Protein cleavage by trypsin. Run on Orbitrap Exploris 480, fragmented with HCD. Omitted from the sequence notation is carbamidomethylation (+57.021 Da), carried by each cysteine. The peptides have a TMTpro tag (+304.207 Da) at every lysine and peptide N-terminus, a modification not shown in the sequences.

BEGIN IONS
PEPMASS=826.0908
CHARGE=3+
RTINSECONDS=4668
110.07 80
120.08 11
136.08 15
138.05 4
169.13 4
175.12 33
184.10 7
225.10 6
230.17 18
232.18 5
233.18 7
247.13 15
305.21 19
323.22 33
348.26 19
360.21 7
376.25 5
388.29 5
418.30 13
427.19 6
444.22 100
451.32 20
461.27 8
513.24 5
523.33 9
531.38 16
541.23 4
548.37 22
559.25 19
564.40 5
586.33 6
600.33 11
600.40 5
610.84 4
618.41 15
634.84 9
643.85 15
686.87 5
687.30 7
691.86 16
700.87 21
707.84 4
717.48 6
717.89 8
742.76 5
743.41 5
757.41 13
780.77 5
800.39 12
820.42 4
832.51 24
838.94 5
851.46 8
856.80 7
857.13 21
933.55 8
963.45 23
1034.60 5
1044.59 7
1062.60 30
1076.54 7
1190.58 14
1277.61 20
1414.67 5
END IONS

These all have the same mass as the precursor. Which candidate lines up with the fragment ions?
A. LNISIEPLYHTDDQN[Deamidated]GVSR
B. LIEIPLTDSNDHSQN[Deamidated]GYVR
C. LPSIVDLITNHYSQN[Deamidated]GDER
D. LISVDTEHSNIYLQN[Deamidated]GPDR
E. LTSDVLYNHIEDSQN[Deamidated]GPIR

Candidate D. Matched b and y ions stand at 2 for A, 3 for B, 2 for C, 23 for D and 4 for E.

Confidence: 99%
Annotated peaks:
* 444.22 = y4
* 110.07 = immonium H
* 175.12 = y1
* 1062.60 = b7
* 832.51 = b5
* 963.45 = y8
* 700.87 = b10^2
* 1277.61 = y11
* 305.21 = whole tag
* 559.25 = y5
* 691.86 = b10-18^2
* 531.38 = b2
* 643.85 = b9^2
* 618.41 = b3
* 136.08 = immonium Y
* 1190.58 = y10
* 418.30 = b1
* 757.41 = b11^2
* 800.39 = y7
* 600.33 = b8^2
* 634.84 = b9-18^2
* 933.55 = b6
* 1044.59 = b7-18
* 687.30 = y6
* 1076.54 = y9
* 717.48 = b4
* 225.10 = int. HS
* 427.19 = y4-17
* 1034.60 = a7
* 1414.67 = y12
* 600.40 = b3-18
* 838.94 = b12^2
* 541.23 = y5-18
* 707.84 = y12^2
* 820.42 = prec-17^3